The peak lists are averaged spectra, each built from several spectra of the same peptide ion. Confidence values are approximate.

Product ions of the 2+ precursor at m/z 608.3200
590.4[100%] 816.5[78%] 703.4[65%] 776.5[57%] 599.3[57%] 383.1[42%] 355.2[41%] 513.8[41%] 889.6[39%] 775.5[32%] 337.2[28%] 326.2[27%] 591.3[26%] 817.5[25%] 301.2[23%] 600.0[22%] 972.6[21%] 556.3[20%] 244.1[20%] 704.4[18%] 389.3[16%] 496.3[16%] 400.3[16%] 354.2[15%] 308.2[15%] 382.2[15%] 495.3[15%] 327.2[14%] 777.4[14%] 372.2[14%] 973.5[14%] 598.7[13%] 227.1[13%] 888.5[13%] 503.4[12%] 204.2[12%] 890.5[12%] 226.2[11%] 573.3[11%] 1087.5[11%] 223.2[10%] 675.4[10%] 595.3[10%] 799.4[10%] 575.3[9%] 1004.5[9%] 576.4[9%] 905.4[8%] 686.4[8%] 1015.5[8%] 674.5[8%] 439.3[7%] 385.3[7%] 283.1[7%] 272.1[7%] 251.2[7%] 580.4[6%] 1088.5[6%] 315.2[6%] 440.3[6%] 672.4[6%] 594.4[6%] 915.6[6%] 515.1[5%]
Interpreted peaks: 204.2 y2, 389.3 y4, 503.4 y5, 590.4 y6, 703.4 y7, 816.5 y8, 915.6 y9, 972.6 y10, 1087.5 y11, 244.1 b2, 301.2 b3, 400.3 b4, 315.2 y3-NH3, 573.3 y6-NH3, 686.4 y7-NH3, 226.2 b2-H2O, 227.1 b2-NH3, 283.1 b3-H2O, 382.2 b4-H2O, 383.1 b4-NH3, 495.3 b5-H2O, 496.3 b5-NH3, 372.2 a4 or y4-NH3, 599.3 parent-H2O++, 591.3 y6 isotope, 704.4 y7 isotope, 817.5 y8 isotope, 973.5 y10 isotope, 1088.5 y11 isotope
Best match: QN[Deamidated]GVLISNGQGK (confident)
Molecular formula: C50H86N16O19
Organism: Escherichia coli
Order not fixed by the main ion series: G9-Q10, G11-K12

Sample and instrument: The biological material was derived from Escherichia coli. Peptides were fragmented with HCD. MS2 resolution: low (0.5 m/z tolerance).